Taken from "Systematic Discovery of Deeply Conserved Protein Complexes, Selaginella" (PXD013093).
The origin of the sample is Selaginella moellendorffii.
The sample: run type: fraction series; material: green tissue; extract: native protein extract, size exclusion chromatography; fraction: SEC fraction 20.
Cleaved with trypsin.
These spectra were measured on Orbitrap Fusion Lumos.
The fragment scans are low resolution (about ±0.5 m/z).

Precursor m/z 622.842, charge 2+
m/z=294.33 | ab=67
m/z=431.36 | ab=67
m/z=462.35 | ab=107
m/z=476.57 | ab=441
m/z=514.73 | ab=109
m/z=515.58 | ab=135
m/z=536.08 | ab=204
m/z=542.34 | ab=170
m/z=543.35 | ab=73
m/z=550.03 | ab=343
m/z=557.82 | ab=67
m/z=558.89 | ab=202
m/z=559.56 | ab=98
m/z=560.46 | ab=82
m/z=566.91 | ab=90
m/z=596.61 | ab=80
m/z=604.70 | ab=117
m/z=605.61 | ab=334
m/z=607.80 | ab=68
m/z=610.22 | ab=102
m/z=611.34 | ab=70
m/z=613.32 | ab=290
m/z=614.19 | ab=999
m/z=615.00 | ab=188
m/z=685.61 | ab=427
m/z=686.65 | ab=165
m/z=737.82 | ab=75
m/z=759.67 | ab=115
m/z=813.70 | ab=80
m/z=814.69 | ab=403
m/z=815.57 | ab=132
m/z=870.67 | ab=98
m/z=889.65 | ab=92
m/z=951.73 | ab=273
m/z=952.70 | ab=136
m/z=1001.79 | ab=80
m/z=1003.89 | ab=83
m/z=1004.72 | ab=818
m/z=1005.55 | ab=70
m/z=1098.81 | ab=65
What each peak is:
294.33 y2
431.36 y3
476.57 b8++
550.03 b9++
559.56 y4
614.19 precursor-H2O++
759.67 y6
814.69 b7
815.57 b7 iso1
870.67 y7-H2O
951.73 b8
952.70 b8 iso1
1001.79 y8
1098.81 b9
Top candidate: SRLESLQHFK
Match confidence: firm
Monoisotopic mass: 1243.6673 Da | Intensity explained: 44% | Bonds covered: 6 of 9 | Measured neutral mass: 1243.669 Da | Order not shown by the fragments: S1-R2, L3-E4, S5-L6